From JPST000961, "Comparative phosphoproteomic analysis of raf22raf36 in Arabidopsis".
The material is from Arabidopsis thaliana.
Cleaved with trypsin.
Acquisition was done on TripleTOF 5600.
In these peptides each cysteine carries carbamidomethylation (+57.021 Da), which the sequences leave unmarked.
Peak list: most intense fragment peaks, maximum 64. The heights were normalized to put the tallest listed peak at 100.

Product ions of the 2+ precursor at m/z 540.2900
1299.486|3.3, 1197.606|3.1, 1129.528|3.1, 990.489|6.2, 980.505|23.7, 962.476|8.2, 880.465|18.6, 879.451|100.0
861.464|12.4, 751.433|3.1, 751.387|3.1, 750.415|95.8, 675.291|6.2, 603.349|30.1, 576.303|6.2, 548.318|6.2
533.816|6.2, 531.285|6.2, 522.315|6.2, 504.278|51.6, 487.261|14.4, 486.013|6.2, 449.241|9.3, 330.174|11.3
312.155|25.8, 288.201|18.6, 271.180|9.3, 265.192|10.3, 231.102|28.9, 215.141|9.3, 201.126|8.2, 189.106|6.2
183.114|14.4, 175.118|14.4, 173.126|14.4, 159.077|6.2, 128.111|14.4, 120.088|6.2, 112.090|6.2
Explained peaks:
879.451	y7
750.415	y6
504.278	y4
603.349	y5
312.155	b3-18
980.505	y8
288.201	y2
173.126	a2
175.118	y1
183.114	b2-18
861.464	y7-18
271.180	y2-17
201.126	b2
962.476	y8-18
531.285	precursor-18(2+)
576.303	b5
What it could be:
1. VTEFVSELR (secure, 99%)
Calculated mass: 1078.5659 Da; Mass error: -0.4 ppm; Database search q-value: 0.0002; Order not fixed by the main ion series: S6-E7